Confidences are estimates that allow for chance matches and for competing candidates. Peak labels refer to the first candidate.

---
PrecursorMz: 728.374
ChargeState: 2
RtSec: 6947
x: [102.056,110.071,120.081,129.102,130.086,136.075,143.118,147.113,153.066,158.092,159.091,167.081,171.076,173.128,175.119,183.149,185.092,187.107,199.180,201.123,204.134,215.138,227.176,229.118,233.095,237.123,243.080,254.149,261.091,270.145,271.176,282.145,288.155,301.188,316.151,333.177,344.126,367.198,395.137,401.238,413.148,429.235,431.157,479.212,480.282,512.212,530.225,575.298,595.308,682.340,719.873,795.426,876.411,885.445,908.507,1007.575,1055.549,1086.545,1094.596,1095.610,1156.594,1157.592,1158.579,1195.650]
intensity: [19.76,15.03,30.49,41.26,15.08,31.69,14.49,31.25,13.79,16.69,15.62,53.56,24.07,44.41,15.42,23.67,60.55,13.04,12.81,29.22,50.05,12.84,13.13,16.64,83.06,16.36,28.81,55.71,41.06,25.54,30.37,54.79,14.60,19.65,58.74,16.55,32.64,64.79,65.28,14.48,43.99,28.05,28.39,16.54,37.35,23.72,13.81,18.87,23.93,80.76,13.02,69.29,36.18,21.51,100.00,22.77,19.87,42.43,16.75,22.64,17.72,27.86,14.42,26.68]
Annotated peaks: [(147.113, "y1+"), (204.134, "y2+"), (367.198, "y3+"), (480.282, "y4+"), (595.308, "y5+"), (682.340, "y6+"), (795.426, "y7+"), (908.507, "y8+"), (1007.575, "y9+"), (1195.650, "y11+"), (261.091, "b2+"), (129.102, "y1-H2O+"), (130.086, "y1-NH3+"), (187.107, "y2-NH3+"), (243.080, "b2-H2O+"), (344.126, "b3-H2O+"), (431.157, "b4-H2O+"), (530.225, "b5-H2O+"), (102.056, "a1+"), (233.095, "a2+"), (173.128, "int IS-CO"), (199.180, "int LI-CO"), (201.123, "int IS"), (227.176, "int LI"), (229.118, "int DL"), (270.145, "int TSV-H2O"), (288.155, "int TSV"), (316.151, "int ISD"), (401.238, "int TSVL"), (429.235, "int LISD"), (479.212, "int SDLY"), (136.075, "Y immonium")]
Assignment: EMTSVLISDLYGK
Certainty: 99%
Formula: C64H106N14O22S; Calculated mass: 1454.7327 Da; Share of listed intensity explained: 56%; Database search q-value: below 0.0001; Precursor neutral mass: 1454.733 Da; Order not fixed by the main ion series: E1-M2, T3-S4

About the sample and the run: This sample is of Mytilus edulis origin. The sample: material: digestive gland mitochondria; extract: phosphoprotein enrichment; treatment: hypoxia-reoxygenation (10 min anoxia, 15 min reoxygenation). The protein sample was treated with trypsin for digestion. Data acquired on Q Exactive.